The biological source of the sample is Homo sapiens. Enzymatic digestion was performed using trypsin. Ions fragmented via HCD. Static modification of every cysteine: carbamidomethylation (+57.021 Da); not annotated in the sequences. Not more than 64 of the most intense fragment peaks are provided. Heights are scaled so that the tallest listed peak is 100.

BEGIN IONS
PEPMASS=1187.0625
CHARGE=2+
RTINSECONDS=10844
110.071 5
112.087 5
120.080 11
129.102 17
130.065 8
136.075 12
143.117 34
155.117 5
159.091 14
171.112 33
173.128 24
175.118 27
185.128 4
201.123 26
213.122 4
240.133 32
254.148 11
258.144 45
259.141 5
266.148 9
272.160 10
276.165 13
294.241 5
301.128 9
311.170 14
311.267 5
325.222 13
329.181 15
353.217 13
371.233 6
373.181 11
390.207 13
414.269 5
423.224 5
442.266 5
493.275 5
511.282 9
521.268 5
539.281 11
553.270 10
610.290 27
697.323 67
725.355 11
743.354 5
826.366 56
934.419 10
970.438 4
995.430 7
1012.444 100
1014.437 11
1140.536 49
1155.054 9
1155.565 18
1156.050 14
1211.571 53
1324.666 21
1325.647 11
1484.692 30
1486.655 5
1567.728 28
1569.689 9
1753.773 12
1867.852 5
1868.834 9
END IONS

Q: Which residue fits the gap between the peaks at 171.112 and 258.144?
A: Observed 87.032, residue mass 87.032, matched to serine (S).

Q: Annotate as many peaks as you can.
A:
ion	m/z
y1	175.12
y2	276.17
y3	390.21
y4	553.27
y5	610.29
y6	697.32
y7	826.37
y8	1012.44
y9	1140.54
y10	1211.57
y11	1324.67
y12	1484.69
b2	171.11
b3	258.14
b4	371.23
b5	442.27
y2-17	259.14
y3-17	373.18
y8-17	995.43
y13-64	1567.73
y15-64	1867.85
b3-18	240.13
b4-18	353.22
b6-17	539.28
b7-17	725.36
a2	143.12
a5	414.27
parent-64^2	1155.05
int(IS-28)	173.13
int(LA)	185.13
int(IS)	201.12
int(SLA-18)	254.15
int(SLA)	272.16
int(NW)	301.13
Imm-R-17	112.09
Imm-Y	136.08
Imm-W	159.09
parent-64^2+i	1155.57

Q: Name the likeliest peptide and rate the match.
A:
  GISLANWM(ox)CLAKWESGYNTR 0.99

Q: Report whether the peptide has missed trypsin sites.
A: 1: after K12.

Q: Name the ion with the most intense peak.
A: m/z 1012.444 corresponds to y8, i.e. the last 8 residues (WESGYNTR), charge 1+.

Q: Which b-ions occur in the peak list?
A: b2, b3, b4 and b5.

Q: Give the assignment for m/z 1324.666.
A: Identity of m/z 1324.666: y11 - the last 11 residues (LAKWESGYNTR), charge 1+.